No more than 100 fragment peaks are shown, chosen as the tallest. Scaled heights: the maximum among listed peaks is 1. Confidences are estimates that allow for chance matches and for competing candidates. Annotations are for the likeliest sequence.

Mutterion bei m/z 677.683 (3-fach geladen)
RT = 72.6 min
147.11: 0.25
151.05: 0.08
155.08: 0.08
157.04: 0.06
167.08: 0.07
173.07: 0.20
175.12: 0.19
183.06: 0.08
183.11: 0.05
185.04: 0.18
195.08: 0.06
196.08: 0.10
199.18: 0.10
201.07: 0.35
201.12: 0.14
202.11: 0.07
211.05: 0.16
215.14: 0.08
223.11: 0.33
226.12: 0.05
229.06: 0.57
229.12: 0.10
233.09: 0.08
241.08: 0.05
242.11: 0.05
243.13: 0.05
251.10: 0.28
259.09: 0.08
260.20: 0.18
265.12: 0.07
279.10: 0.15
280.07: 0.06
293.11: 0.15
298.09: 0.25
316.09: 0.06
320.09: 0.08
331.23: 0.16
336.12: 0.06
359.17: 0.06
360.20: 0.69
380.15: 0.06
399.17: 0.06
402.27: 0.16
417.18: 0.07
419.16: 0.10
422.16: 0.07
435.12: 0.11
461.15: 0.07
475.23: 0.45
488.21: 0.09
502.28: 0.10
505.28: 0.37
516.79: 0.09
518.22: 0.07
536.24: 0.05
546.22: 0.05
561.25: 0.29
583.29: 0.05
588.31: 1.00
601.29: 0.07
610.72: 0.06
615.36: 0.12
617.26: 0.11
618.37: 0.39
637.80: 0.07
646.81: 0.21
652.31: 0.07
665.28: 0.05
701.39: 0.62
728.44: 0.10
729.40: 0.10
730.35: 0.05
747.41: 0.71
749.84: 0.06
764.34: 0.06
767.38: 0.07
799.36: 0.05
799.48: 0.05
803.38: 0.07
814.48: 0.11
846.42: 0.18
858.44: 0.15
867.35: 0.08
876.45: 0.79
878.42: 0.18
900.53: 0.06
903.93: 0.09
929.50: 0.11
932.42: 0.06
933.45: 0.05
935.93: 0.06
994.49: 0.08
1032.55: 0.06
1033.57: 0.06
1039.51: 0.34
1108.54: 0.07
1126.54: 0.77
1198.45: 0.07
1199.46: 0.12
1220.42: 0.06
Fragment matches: 175.12 y1; 502.28 y4; 615.36 y5; 728.44 y6; 799.48 y7; 900.53 y8; 243.13 b2; 730.35 b7; 215.14 a2
Candidate: ELTEVASSAGDATALLQQAR [high, 90%]
Mods: none; Protein's organism: Ectocarpus siliculosus; Neutral mass: 2030.027 Da; Residues the ladder does not order: E1-L2, T3-S7, S8-A12, Q17-A19

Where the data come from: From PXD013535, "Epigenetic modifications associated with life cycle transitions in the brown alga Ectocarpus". Species: Ectocarpus siliculosus. Sample details: strain: Ec32; material: histones from isolated nuclei; extract: acid-extracted histones, SDS-PAGE gel band, protease digest. Protease used: trypsin. Fragmentation by HCD; spectra measured on Q Exactive HF-X.